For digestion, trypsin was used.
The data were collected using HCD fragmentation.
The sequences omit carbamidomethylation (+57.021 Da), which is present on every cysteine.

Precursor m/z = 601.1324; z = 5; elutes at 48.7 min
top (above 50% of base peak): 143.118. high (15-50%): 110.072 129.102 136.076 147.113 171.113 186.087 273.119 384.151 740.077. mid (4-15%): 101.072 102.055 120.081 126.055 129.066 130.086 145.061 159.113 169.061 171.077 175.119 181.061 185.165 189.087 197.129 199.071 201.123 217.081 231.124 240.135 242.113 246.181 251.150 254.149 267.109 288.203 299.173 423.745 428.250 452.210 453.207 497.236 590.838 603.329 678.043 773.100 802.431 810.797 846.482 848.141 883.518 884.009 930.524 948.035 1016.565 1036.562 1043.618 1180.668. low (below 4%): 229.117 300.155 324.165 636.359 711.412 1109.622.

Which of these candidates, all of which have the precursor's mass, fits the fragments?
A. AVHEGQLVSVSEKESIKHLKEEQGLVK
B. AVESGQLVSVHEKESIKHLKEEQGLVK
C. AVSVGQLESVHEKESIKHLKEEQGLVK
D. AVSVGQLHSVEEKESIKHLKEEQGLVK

Option B: AVESGQLVSVHEKESIKHLKEEQGLVK. Matching the b and y ions to the spectrum gives 11 for A, 18 for B, 15 for C and 11 for D.

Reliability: 0.99
Ions assigned: 147.113 -> y1; 246.181 -> y2; 802.431 -> y7; 930.524 -> y8; 1043.618 -> y9; 1180.668 -> y10; 590.838 -> y10++; 883.518 -> y15++; 948.035 -> y16++; 1016.565 -> y17++; 678.043 -> y17+++; 1109.622 -> y19++; 740.077 -> y19+++; 773.100 -> y20+++; 810.797 -> y21+++; 171.113 -> b2; 300.155 -> b3; 1036.562 -> b19++; 129.102 -> y1-H2O; 130.086 -> y1-NH3; 143.118 -> a2; 145.061 -> internal-SG; 186.087 -> internal-GQ; 189.087 -> internal-ES-CO; 199.071 -> internal-ES-H2O; 201.123 -> internal-SI; 217.081 -> internal-ES; 229.117 -> internal-VE; 251.150 -> internal-HL; 267.109 -> internal-HE; 273.119 -> internal-SGQ; 299.173 -> internal-GQL; 324.165 -> internal-SVH; 428.250 -> internal-QLVS; 453.207 -> internal-SVHE; 101.072 -> Q immonium; 102.055 -> E immonium; 110.072 -> H immonium